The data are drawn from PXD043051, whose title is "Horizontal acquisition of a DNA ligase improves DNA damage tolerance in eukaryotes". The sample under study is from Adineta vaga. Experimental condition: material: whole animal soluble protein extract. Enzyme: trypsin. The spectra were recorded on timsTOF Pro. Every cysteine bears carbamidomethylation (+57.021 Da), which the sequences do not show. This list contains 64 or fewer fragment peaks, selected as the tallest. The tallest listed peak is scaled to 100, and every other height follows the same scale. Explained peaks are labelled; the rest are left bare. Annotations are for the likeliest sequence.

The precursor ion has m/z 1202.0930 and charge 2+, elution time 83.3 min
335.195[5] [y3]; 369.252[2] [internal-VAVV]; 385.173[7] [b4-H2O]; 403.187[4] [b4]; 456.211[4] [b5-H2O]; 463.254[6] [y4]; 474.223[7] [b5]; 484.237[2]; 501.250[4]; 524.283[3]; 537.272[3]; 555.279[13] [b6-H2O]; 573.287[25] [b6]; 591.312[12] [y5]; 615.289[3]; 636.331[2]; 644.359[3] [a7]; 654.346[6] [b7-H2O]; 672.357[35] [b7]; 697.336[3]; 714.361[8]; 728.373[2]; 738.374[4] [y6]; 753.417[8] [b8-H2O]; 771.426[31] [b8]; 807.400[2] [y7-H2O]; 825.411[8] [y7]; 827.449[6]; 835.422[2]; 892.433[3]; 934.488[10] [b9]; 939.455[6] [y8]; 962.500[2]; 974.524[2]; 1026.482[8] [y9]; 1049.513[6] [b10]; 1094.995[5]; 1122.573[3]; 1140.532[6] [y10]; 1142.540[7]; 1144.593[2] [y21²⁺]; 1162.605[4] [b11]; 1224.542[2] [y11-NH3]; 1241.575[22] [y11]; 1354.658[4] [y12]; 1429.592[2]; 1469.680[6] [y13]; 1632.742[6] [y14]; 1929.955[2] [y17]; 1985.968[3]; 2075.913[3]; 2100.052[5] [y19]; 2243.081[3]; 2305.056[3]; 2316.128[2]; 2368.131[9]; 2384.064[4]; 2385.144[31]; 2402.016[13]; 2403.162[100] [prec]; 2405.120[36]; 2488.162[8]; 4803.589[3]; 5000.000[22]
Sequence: DSTVAVVVYDITNSNSFQQTSK 99%
Molecular formula: C103H163N27O39 | Theoretical neutral mass: 2402.1601 Da | Share of listed intensity explained: 65% | Cleavages seen: 18 of 21 | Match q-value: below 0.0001 | Precursor neutral mass: 2402.171 Da